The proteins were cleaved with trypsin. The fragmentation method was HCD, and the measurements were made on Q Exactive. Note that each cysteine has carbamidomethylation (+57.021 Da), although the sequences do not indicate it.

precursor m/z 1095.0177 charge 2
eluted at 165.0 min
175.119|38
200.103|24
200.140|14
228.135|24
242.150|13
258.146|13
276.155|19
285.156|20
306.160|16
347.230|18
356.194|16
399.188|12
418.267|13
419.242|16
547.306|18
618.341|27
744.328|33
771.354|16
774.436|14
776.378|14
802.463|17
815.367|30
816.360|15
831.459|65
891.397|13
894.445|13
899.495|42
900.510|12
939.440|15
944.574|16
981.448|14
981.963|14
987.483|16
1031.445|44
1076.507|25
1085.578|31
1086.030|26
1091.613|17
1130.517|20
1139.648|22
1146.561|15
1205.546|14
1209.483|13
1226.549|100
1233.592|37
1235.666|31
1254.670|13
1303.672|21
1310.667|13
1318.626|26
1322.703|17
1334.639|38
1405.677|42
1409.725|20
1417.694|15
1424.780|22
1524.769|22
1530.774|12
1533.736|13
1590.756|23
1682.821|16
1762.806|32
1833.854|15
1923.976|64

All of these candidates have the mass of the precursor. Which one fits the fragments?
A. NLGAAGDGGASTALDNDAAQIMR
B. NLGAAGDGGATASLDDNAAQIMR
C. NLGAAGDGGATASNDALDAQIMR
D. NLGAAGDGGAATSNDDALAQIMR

Candidate D, NLGAAGDGGAATSNDDALAQIMR.

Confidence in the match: firm
Fragment ions: 175.119 y1, 200.103 int(GAA), 200.140 a2, 228.135 b2, 242.150 int(LGA), 285.156 b3, 306.160 y2, 356.194 b4, 419.242 y3, 547.306 y4, 618.341 y5, 802.463 y7, 981.448 y21(2+), 1146.561 y10, 1233.592 y11, 1334.639 y12, 1405.677 y13, 1533.736 y15, 1590.756 y16, 1762.806 y18, 1833.854 y19